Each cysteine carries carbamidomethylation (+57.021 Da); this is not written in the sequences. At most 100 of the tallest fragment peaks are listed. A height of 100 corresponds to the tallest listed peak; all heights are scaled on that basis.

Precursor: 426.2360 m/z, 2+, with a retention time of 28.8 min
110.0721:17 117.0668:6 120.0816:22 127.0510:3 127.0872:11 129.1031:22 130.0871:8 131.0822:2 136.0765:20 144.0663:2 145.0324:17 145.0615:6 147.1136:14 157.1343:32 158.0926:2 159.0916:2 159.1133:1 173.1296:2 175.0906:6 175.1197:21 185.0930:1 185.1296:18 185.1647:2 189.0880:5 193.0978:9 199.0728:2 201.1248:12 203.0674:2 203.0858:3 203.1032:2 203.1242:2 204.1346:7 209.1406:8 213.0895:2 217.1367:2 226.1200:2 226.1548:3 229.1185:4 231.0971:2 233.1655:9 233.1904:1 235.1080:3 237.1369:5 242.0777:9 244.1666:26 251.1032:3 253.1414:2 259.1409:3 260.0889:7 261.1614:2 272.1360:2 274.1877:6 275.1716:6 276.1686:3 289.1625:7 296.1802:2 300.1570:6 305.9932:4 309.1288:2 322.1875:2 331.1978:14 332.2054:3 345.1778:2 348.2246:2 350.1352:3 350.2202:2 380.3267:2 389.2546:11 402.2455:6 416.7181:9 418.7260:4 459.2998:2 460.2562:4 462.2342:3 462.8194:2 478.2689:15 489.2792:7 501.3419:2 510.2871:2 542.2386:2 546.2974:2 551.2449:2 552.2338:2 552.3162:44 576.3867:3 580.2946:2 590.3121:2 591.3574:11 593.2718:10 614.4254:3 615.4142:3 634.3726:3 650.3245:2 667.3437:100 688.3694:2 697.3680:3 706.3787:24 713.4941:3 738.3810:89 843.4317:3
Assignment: IADYLTR, 90%
Chemical formula: C38H62N10O12 | Theoretical neutral mass: 850.4549 Da | Precursor neutral mass: 850.457 Da
Annotation:
667.34,y5
738.38,y6
552.32,y4
157.13,a2
175.12,y1
136.08,imm(Y)
185.13,b2
389.25,y3
300.16,b3
259.14,y2-NH3
276.17,y2
350.14,int(ADY)
158.09,y1-NH3

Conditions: In terms of species, the sample is from Homo sapiens. The sample was digested using trypsin. The fragmentation method was HCD.